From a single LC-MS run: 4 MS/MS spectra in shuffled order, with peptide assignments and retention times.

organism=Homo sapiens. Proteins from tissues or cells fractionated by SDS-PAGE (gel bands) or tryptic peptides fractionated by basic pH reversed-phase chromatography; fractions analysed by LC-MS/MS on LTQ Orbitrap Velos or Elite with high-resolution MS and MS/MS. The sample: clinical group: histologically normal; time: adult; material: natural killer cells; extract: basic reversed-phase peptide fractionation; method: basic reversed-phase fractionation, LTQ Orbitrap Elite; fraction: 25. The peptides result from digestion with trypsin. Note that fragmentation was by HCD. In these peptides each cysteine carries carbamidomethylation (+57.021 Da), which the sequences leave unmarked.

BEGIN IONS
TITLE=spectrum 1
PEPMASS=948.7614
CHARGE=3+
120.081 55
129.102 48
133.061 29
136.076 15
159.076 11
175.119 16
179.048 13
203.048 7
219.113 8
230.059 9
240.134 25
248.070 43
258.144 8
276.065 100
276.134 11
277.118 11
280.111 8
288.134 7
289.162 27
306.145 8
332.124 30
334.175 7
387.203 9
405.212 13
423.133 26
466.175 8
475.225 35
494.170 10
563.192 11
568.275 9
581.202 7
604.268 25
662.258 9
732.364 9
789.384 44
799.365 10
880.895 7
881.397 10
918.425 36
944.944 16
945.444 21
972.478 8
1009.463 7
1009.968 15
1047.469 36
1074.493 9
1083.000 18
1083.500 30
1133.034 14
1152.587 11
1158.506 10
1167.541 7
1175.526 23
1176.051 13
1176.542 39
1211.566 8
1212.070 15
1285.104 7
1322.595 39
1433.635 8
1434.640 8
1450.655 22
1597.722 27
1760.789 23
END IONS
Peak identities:
175.119	y_1 +R
289.162	y_2 +N
475.225	y_4 +GE
604.268	y_5 +E
732.364	y_6 +K
789.384	y_7 +G
918.425	y_8 +E
1047.469	y_9 +E
1175.526	y_10 +Q
1322.595	y_11 +F
1450.655	y_12 +Q
1597.722	y_13 +F
799.365	y_13(2+)
1760.789	y_14 +Y
880.895	y_14(2+)
944.944	y_15(2+) +K
1009.463	y_16(2+) +E
1083.000	y_17(2+) +F
1176.051	y_19(2+) +SV
1211.566	y_20(2+) +A
1285.104	y_21(2+) +F
276.065	b_2 +N[Deamidated]C
423.133	b_3 +F
494.170	b_4 +A
581.202	b_5 +S
1158.506	y_10-NH3
1433.635	y_12-NH3
1074.493	y_17-NH3(2+)
1167.541	y_19-NH3(2+)
563.192	b_5-H2O
662.258	b_6-H2O
248.070	a_2
466.175	a_4
159.076	internal AS
219.113	internal FA
240.134	internal EK-H2O
258.144	internal EK
276.134	internal FQ
277.118	internal FE
288.134	internal FAS-H2O
306.145	internal FAS
334.175	internal SVF
387.203	internal FEK-H2O
405.212	internal FEK
568.275	internal FEKY
120.081	imm(F)
136.076	imm(Y)
881.397	y_14(2+)+i
945.444	y_15(2+)+i
1009.968	y_16(2+)+i
1083.500	y_17(2+)+i
1212.070	y_20(2+)+i
1434.640	y_12-NH3+i
Plausible peptides:
#1 N[Deamidated]CFASVFEKYFQFQEEGKEGENR [99%]
RT (min): 74.0

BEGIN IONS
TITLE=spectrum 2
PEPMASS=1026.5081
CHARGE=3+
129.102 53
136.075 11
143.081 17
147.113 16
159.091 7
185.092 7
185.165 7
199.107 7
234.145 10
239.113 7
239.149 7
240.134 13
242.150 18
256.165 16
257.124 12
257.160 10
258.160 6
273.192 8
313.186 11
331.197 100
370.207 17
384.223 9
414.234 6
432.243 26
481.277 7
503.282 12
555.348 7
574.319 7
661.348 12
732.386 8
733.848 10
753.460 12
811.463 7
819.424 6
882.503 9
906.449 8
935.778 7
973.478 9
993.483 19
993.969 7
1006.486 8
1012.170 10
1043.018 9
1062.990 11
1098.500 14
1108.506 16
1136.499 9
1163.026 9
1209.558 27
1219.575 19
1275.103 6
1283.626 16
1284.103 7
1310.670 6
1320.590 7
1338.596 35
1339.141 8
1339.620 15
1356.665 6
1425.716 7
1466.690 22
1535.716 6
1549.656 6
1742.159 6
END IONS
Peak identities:
147.113	y_1 +K
234.145	y_2 +S
331.197	y_3 +P
432.243	y_4 +T
503.282	y_5 +A
574.319	y_6 +A
661.348	y_7 +S
732.386	y_8 +A
819.424	y_9 +S
906.449	y_10 +S
993.483	y_11 +S
1108.506	y_12 +D
1209.558	y_13 +T
1338.596	y_14 +E
1466.690	y_15 +K
733.848	y_15(2+)
1062.990	y_21(2+)
1098.500	y_22(2+) +A
1163.026	y_23(2+) +E
1219.575	y_24(2+) +L
1283.626	y_25(2+) +K
143.081	b_1 +[Carbamyl]-V
256.165	b_2 +L
384.223	b_3 +Q
753.460	b_6 +QKL
882.503	b_7 +E
1425.716	b_12
1043.018	b_18(2+)
129.102	y_1-H2O
313.186	y_3-H2O
414.234	y_4-H2O
1320.590	y_14-H2O
1275.103	y_25-NH3(2+)
1339.141	y_26-NH3(2+)
185.092	internal PS
199.107	internal TP
242.150	internal LQ
257.124	internal QQ
257.160	internal QK
370.207	internal LQQ
Plausible peptides:
#1 [Carbamyl]-VLQQKLEAIEDDSVKETDSSSASAATPSK [99%]
RT (min): 59.6

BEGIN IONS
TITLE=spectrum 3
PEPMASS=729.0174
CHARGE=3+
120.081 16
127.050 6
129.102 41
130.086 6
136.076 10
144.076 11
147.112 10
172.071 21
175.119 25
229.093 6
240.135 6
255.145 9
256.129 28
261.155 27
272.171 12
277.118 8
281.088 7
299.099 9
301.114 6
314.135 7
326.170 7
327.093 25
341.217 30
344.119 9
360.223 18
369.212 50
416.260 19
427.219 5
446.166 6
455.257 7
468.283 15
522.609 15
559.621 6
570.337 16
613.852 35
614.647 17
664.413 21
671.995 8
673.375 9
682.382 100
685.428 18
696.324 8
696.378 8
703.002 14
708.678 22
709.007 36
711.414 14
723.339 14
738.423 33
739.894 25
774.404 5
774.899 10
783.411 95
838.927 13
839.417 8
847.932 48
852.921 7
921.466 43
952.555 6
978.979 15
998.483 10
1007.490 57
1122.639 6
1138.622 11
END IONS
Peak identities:
175.119	y_1 +R
272.171	y_2 +P
664.413	y_6
570.337	y_10(2+)
613.852	y_11(2+) +S
682.382	y_12(2+) +H
739.894	y_13(2+) +D
783.411	y_14(2+) +S
847.932	y_15(2+) +E
921.466	y_16(2+) +F
614.647	y_16(3+)
978.979	y_17(2+) +D
1007.490	y_18(2+) +G
671.995	y_18(3+)
172.071	b_1 +[Carbamyl]-Q
229.093	b_2 +G
344.119	b_3 +D
255.145	y_2-NH3
1122.639	y_10-NH3
673.375	y_12-H2O(2+)
774.404	y_14-H2O(2+)
774.899	y_14-NH3(2+)
838.927	y_15-H2O(2+)
839.417	y_15-NH3(2+)
998.483	y_18-H2O(2+)
327.093	b_3-NH3
144.076	a_1
723.339	p-NH3(3+)
277.118	internal FE
120.081	imm(F)
136.076	imm(Y)
Plausible peptides:
#1 [Carbamyl]-QGDFESDHSGYVRPVPVPR [99%]
RT (min): 36.1

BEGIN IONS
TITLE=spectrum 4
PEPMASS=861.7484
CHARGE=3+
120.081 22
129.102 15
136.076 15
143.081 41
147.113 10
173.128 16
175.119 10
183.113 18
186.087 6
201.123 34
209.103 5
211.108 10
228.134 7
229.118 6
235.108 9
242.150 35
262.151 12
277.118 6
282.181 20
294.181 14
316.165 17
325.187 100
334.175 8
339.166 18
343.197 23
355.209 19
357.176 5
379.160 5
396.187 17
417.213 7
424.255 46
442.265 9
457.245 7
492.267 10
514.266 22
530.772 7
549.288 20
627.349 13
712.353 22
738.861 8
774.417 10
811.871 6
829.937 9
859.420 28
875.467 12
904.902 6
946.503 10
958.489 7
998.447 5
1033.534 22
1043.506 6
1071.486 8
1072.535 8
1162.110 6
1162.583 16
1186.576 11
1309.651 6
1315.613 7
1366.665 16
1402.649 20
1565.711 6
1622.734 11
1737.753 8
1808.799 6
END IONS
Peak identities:
147.113	y_1 +K
355.209	y_3 +HA
492.267	y_4 +H
549.288	y_5 +G
712.353	y_6 +Y
859.420	y_7 +F
958.489	y_8 +V
1072.535	y_9 +N
1186.576	y_10 +N
1315.613	y_11 +E
1402.649	y_12 +S
1565.711	y_13 +Y
1622.734	y_14 +G
811.871	y_14(2+)
1737.753	y_15 +D
1808.799	y_16 +A
904.902	y_16(2+)
1071.486	y_19(2+) +FSV
143.081	b_1 +[Carbamyl]-V
242.150	b_2 +V
343.197	b_3 +T
442.265	b_4 +V
129.102	y_1-H2O
201.123	y_2-NH3
325.187	b_3-H2O
424.255	b_4-H2O
209.103	internal HA
235.108	internal FS
316.165	internal VFS-H2O
334.175	internal VFS
120.081	imm(F)
136.076	imm(Y)
Plausible peptides:
#1 [Carbamyl]-VVTVFSVADGYSENNVFYGHHAK [99%]
RT (min): 84.1